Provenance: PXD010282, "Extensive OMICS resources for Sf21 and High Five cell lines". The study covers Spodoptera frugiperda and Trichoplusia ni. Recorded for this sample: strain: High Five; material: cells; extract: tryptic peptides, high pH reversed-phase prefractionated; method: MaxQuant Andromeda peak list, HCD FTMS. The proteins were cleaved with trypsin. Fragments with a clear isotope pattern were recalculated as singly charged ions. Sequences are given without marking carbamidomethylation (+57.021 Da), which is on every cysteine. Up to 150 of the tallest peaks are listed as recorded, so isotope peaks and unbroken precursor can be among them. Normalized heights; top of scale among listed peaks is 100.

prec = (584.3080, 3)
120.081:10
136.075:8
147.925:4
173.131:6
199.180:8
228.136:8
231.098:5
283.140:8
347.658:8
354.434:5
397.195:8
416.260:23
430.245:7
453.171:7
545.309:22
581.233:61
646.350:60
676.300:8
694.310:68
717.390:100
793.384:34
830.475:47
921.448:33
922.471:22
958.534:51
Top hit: EHDAQIVQIATEAGLR 99%
Formula: C74H123N23O26 | Calculated mass: 1749.9010 Da | Mass error: +0.7 ppm | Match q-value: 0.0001 | Precursor neutral mass: 1749.902 Da | Order not fixed by the main ion series: E1-A4, A13-R16
Fragment assignments: 228.14 int(VQ); 231.10 int(TE); 347.66 b6^2; 397.20 b7^2; 416.26 y4; 453.17 b4; 545.31 y5; 581.23 b5; 646.35 y6; 676.30 b6-18; 694.31 b6; 717.39 y7; 793.38 b7; 830.48 y8; 921.45 b8; 958.53 y9